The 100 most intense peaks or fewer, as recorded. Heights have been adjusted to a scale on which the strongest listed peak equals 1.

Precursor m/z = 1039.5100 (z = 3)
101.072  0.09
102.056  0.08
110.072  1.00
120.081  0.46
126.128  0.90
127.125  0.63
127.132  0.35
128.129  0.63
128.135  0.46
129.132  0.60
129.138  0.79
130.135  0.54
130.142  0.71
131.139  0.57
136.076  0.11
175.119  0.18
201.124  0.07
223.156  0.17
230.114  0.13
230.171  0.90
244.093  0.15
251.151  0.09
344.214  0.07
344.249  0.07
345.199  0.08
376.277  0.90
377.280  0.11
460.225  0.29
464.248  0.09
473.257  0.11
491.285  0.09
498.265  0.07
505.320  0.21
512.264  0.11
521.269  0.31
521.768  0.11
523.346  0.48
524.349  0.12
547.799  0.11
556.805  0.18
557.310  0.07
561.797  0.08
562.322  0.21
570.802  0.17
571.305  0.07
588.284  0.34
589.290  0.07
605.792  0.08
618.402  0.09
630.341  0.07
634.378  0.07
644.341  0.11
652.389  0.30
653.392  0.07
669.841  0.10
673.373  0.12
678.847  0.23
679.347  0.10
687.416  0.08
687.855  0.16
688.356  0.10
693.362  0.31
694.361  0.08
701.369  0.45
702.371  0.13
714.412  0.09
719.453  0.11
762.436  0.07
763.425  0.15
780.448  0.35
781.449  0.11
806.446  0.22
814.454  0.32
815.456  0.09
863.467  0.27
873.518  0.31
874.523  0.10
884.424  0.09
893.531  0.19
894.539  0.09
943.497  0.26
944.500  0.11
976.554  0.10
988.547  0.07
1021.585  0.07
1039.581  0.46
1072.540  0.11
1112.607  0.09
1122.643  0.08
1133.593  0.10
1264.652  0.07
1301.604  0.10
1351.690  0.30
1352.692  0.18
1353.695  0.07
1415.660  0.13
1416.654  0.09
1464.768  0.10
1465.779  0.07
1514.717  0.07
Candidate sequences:
#1 [+229.1629]-NFAMIGLGC[+57.0215]GEGGEVVVTDM[+15.9949]DTIEK[+229.1629] (highly likely)
PTMs: a TMT 6/10/11-plex tag on the N-terminus, carbamidomethylation on C9, oxidation on M20 and a TMT 6/10/11-plex tag on K25
Chemical formula: C127[13C]8H220N30[15N]2O45S3
Monoisotopic mass: 3115.5282 Da
Share of listed intensity explained: 48%
Bond coverage: 11 of 24
Source protein: Ubiquitin-like modifier-activating enzyme 1 (Uba1, Q02053)
Residues: 486-510
Taxon: Mus musculus
Peak identities:
376.28 y1+
505.32 y2+
618.40 y3+
719.45 y4+
344.21 b1+
491.29 b2+
562.32 b3+
693.36 b4+
806.45 b5+
863.47 b6+
976.55 b7+
1133.59 y8-CH4SO+
244.09 int(GEG)
102.06 imm E
120.08 imm F
230.17 tag ion
126.13 reporter ion
127.13 reporter ion
127.13 reporter ion
128.13 reporter ion
128.14 reporter ion
129.13 reporter ion
129.14 reporter ion
130.14 reporter ion
130.14 reporter ion
131.14 reporter ion
377.28 y1+ 13C
694.36 b4+ 13C

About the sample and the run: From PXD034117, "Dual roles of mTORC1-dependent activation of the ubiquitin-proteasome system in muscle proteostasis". Sample from Mus musculus. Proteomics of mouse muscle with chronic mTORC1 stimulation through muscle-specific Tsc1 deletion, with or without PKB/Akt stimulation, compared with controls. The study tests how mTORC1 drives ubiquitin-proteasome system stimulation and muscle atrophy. Experimental condition: material: skeletal muscle. Digestion of the proteins employed trypsin. Note that the instrument was Q Exactive HF.